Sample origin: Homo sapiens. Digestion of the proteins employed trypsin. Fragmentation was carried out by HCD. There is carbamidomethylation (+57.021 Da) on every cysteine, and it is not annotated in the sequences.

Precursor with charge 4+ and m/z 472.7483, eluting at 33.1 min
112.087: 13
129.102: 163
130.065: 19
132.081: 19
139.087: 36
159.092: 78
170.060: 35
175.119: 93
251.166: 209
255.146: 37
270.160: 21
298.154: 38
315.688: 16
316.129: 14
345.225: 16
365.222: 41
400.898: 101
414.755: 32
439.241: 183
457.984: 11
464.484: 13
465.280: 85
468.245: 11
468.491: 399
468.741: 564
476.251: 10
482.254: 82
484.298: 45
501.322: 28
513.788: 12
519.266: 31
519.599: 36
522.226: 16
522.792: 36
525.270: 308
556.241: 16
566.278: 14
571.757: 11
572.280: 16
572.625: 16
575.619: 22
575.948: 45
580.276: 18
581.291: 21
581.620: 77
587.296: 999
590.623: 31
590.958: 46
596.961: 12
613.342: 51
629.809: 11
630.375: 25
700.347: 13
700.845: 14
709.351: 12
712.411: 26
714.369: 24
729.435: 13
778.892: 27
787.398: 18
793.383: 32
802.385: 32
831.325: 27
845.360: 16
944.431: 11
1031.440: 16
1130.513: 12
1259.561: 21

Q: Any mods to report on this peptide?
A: Nope.

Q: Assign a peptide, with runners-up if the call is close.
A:
#1 KWEEDRDTVVEGLRR (confidence 99%)

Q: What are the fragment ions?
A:
175.119	y1
501.322	y4
251.166	y4(2+)
315.688	y5(2+)
729.435	y6
365.222	y6(2+)
414.755	y7(2+)
465.280	y8(2+)
522.792	y9(2+)
400.898	y10(3+)
439.241	y11(3+)
482.254	y12(3+)
787.398	y13(2+)
525.270	y13(3+)
587.296	y14(3+)
580.276	b9(2+)
629.809	b10(2+)
484.298	y4-NH3
613.342	y5-NH3
712.411	y6-NH3
513.788	y9-H2O(2+)
714.369	y12-NH3(2+)
778.892	y13-NH3(2+)
298.154	b2-NH3
556.241	b4-NH3
522.226	b8-NH3(2+)
571.757	b9-NH3(2+)
468.245	precursor-H2O(4+)
468.491	precursor-NH3(4+)
316.129	internal WE
112.087	imm(R-NH3)
159.092	imm(W)
468.741	precursor-NH3(4+) M+1

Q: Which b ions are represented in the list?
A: b9 and b10.

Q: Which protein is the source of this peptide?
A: 1-acyl-sn-glycerol-3-phosphate acyltransferase gamma (AGPAT3, Q9NRZ7), residues 147 to 161.